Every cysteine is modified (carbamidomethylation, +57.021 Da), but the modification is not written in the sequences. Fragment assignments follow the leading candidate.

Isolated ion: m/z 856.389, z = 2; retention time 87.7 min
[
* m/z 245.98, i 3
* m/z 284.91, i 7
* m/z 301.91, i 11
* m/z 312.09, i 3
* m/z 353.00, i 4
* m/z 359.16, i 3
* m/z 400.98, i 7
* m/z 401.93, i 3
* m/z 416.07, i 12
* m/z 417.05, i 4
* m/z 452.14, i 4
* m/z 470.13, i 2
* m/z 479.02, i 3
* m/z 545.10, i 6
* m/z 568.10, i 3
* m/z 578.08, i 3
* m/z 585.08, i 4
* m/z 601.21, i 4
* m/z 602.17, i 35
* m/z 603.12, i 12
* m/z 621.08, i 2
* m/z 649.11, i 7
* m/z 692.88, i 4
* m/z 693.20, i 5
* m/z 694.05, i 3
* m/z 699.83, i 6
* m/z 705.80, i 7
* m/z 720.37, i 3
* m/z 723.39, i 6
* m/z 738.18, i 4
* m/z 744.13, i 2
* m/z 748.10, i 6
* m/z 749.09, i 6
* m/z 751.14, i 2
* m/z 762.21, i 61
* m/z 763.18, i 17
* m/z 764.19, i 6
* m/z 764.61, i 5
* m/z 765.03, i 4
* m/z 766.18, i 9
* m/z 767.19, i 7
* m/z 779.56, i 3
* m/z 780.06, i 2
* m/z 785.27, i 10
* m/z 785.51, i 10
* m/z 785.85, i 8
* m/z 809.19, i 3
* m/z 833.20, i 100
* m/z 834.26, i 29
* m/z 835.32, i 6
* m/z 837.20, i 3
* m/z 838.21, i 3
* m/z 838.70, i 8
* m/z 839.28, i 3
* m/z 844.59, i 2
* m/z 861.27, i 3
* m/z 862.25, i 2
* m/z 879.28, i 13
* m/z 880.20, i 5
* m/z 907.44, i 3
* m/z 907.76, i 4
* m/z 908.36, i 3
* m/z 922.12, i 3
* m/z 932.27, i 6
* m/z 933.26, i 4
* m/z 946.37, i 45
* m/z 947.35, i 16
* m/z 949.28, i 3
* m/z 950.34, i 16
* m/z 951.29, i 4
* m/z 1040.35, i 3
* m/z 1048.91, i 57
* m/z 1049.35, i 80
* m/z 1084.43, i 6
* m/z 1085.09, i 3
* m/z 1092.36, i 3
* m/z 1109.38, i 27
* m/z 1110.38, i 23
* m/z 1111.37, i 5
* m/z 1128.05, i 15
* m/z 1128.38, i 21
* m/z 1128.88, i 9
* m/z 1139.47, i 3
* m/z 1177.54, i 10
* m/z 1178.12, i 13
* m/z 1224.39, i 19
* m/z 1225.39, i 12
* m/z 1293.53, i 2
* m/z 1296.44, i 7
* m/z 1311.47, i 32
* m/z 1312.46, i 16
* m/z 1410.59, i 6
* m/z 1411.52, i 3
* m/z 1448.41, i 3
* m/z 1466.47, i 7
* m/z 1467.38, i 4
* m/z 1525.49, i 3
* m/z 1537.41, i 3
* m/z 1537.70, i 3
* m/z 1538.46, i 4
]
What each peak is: [(245.98, "y2"), (301.91, "b2"), (359.16, "y3"), (400.98, "b3"), (401.93, "b3 13C"), (416.07, "y4"), (470.13, "b4-H2O"), (545.10, "y5"), (602.17, "y6"), (603.12, "b5"), (738.18, "a6"), (744.13, "y7-H2O"), (748.10, "b6-H2O"), (762.21, "y7"), (763.18, "y7 13C"), (766.18, "b6"), (833.20, "y8"), (834.26, "y8 13C"), (861.27, "b7-H2O"), (879.28, "b7"), (880.20, "b7 13C"), (932.27, "b8-H2O"), (933.26, "b8-H2O 13C"), (946.37, "y9"), (947.35, "y9 13C"), (950.34, "b8"), (951.29, "b8 13C"), (1109.38, "y10"), (1224.39, "y11"), (1225.39, "y11 13C"), (1293.53, "y12-H2O"), (1296.44, "b11"), (1311.47, "y12"), (1312.46, "y12 13C"), (1410.59, "y13"), (1411.52, "y13 13C"), (1448.41, "b13-H2O"), (1466.47, "b13"), (1467.38, "b13 13C"), (1525.49, "y14")]
Interpretation: WDVSDYLACGEGIAR
Match confidence: high, 99%
Next best: none
Modified residues: only the fixed ones; Molecular formula: C74H110N20O25S; Calculated monoisotopic mass: 1710.7672 Da; Matched intensity: 56%; Cleavages seen: 13 of 14; Neutral mass: 1710.763 Da; Residues the ladder does not order: A14-R15

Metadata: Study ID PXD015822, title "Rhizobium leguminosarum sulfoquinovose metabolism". Organism of origin: Rhizobium cf. leguminosarum. Sample details: material: whole cell lysate; treatment: sulfoquinovose. Digestion was done with trypsin. Note that the data were acquired on LTQ Orbitrap Elite with CID fragmentation. Fragment m/z values are accurate only to about 0.5.